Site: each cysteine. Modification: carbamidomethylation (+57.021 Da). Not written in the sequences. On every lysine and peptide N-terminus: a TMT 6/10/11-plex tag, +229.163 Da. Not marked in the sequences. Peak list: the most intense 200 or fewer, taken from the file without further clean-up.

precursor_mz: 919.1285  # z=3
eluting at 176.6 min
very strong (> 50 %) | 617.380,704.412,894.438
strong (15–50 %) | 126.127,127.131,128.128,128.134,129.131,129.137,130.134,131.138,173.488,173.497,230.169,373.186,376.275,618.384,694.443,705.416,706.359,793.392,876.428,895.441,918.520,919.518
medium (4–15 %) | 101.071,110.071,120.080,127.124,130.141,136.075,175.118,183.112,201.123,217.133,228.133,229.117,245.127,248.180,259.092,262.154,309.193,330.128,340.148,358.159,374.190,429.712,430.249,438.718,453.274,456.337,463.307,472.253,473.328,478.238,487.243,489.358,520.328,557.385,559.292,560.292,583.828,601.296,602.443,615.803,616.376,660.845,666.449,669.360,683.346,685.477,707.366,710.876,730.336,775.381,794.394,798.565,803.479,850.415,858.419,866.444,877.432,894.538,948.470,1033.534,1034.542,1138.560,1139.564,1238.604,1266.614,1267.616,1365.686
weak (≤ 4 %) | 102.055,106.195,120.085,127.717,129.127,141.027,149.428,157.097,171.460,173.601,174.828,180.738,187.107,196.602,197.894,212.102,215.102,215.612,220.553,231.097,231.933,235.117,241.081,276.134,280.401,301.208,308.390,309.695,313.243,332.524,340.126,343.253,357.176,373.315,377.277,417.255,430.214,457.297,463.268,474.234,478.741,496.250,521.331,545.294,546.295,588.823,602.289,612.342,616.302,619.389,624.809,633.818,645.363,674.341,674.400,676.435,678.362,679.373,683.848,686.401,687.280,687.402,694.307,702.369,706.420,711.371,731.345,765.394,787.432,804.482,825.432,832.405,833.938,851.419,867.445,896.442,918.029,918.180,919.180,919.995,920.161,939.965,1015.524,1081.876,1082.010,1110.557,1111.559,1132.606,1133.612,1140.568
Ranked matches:
  AEEFSTPFQVEEVDDVSPGSK (confidence 0.99)
Modified residues: only the fixed ones; Calculated monoisotopic mass: 2754.3642 Da; Precursor mass error: -0.2 ppm; Explained intensity: 69%; Bond coverage: 17 of 20; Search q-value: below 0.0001; Measured neutral mass: 2754.364 Da; Residues the ladder does not order: P7-F8
Fragment matches: 101.071: Q immonium, 102.055: E immonium, 120.080: F immonium, 126.127: tag reporter, 127.124: tag reporter, 127.131: tag reporter, 128.128: tag reporter, 128.134: tag reporter, 129.127: tag reporter, 129.131: tag reporter, 129.137: tag reporter, 130.134: tag reporter, 130.141: tag reporter, 131.138: tag reporter, 187.107: int VS, 201.123: int VE-CO, 215.102: int VD, 217.133: int PF-CO, 228.133: int QV, 229.117: int VE, 230.169: intact tag, 231.097: int EE-CO, 241.081: int EE-H2O, 245.127: int PF, 259.092: int EE, 276.134: int FQ, 301.208: b1, 309.193: y4²⁺, 309.695: y4²⁺+i, 330.128: int VDD, 340.148: int VEE-H2O, 357.176: int QVE, 358.159: int VEE, 373.186: int PFQ, 374.190: int PFQ+i, 376.275: y1, 377.277: y1+i, 430.249: b2, 463.307: y2, 472.253: int PFQV, 474.234: int TPFQ, 520.328: y3, 521.331: y3+i, 559.292: b3, 560.292: b3+i, 601.296: int PFQVE, 617.380: y4, 618.384: y4+i, 619.389: y4+2i, 678.362: a4, 686.401: y5-H2O, 704.412: y5, 705.416: y5+i, 706.359: b4, 706.420: y5+2i, 707.366: b4+i, 730.336: int PFQVEE, 731.345: int PFQVEE+i, 765.394: a5, 775.381: b5-H2O, 793.392: b5, 794.394: b5+i, 803.479: y6, 804.482: y6+i, 866.444: a6, 867.445: a6+i, 876.428: b6-H2O, 877.432: b6-H2O+i, 894.438: b6, 895.441: b6+i, 896.442: b6+2i, 1015.524: y8-H2O, 1033.534: y8, 1034.542: y8+i, 1110.557: a8, 1111.559: a8+i, 1132.606: y9, 1133.612: y9+i, 1138.560: b8, 1139.564: b8+i, 1140.568: b8+2i, 1266.614: b9, 1267.616: b9+i, 1365.686: b10

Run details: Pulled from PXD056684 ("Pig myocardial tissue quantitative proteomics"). Sample: Sus scrofa domesticus. The sample: strain: Large White; material: myocardial tissue. The digesting enzyme was trypsin. Peptides were fragmented with HCD and the spectra were recorded on Orbitrap Fusion.